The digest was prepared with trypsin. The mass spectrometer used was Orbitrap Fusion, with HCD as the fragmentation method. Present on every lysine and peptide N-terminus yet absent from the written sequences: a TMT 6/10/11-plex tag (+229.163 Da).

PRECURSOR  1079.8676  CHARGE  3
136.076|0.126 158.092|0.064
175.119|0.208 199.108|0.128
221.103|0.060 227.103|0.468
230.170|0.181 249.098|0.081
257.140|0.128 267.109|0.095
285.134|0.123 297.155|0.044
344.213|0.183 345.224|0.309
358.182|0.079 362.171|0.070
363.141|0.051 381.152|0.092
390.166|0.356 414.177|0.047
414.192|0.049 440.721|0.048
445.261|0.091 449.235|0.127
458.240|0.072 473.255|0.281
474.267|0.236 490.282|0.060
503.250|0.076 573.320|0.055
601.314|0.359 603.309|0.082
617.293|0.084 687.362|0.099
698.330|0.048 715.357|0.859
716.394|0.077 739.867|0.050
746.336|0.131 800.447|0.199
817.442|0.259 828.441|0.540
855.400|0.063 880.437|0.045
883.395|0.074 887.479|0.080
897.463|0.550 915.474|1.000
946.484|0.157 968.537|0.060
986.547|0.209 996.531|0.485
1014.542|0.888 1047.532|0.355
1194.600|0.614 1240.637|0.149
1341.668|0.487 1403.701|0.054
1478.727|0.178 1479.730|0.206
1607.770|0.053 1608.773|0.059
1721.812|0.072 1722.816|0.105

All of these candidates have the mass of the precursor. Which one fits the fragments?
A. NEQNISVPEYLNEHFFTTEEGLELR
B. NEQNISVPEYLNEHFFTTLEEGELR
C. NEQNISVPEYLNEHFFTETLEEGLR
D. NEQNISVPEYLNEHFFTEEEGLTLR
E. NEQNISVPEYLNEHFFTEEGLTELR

NEQNISVPEYLNEHFFTETLEEGLR (C).

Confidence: near certain, 99%
Peaks accounted for:
mz,ion
136.076,Imm-Y
158.092,y1-NH3
175.119,y1
199.108,internal PE-CO
227.103,internal PE
230.170,cleaved tag
249.098,internal EH-H2O
257.140,internal HF-CO
267.109,internal EH
285.134,internal HF
344.213,b1
345.224,y3
363.141,internal NEH-H2O
381.152,internal NEH
390.166,internal PEY
414.177,internal EHF
445.261,a2
473.255,b2
474.267,y4
503.250,internal PEYL
573.320,a3
601.314,b3
603.309,y5
617.293,internal PEYLN
687.362,a4
698.330,b4-NH3
715.357,b4
716.394,y6
739.867,y12^2
746.336,internal PEYLNE
800.447,a5
817.442,y7
828.441,b5
887.479,a6
897.463,b6-H2O
915.474,b6
946.484,y8
986.547,a7
996.531,b7-H2O
1014.542,b7
1047.532,y9
1194.600,y10
1240.637,b9
1341.668,y11
1403.701,b10
1478.727,y12
1479.730,y12 iso1
1607.770,y13
1608.773,y13 iso1
1721.812,y14
1722.816,y14 iso1